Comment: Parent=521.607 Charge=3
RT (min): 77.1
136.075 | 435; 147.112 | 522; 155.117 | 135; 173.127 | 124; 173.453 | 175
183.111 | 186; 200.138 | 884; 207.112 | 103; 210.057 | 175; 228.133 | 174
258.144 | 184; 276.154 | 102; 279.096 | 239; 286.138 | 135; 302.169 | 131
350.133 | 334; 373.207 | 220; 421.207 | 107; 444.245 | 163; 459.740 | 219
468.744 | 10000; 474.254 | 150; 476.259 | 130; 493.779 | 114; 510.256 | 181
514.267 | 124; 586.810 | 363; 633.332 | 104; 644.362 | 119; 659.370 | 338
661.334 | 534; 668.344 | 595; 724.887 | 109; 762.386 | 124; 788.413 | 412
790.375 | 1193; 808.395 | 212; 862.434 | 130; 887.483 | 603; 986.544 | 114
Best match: NLYDAVVEGKTPEK (secure)
Formula: C69H111N17O24
Monoisotopic mass: 1561.7988 Da
Share of listed intensity explained: 29%
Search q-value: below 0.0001
Peak identities: {"200.138": "a2", "887.483": "y8", "668.344": "y12^2+", "147.112": "y1", "136.075": "immonium Y", "788.413": "y7", "586.810": "y11^2+", "659.370": "y6", "350.133": "internal YDA", "373.207": "y3", "258.144": "y2-18", "228.133": "b2", "444.245": "y8^2+", "474.254": "y4", "286.138": "internal DAV", "493.779": "y9^2+", "986.544": "y9", "724.887": "y13^2+", "276.154": "y2"}

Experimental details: The digest was prepared with trypsin. Data acquired on Orbitrap Fusion.